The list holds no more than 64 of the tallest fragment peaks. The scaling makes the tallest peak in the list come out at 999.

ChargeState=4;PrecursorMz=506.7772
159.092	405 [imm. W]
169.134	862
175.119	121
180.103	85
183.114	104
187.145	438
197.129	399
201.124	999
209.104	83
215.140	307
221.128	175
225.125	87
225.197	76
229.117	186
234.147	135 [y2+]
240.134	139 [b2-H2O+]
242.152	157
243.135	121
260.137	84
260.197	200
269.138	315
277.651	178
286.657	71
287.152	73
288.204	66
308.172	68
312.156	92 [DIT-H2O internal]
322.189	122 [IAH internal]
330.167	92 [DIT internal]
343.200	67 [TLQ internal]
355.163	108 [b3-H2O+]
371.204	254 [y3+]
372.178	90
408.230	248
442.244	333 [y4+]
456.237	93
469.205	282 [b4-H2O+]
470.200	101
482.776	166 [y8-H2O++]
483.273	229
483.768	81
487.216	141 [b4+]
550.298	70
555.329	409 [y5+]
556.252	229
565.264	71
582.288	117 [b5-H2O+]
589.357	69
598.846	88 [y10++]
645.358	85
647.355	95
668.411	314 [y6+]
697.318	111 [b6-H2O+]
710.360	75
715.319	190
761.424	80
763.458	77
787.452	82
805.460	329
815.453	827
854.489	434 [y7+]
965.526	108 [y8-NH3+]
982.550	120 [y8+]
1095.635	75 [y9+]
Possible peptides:
1. EKDNIDITLQWLIAHSK, probability 0.99
Molecular formula: C91H146N24O28; Intensity explained: 33%; Cleavages seen: 10 of 16; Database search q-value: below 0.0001; Residues whose order the peaks leave open: E1-N4, I5-I7, S16-K17

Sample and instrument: Biological source: Bombyx mori. Sample details: material: whole animal; time: pupa, day 3 post-pupation; stage: pupa. The proteins underwent trypsin digestion. MS instrument: Orbitrap Exploris 480 | fragmentation: HCD.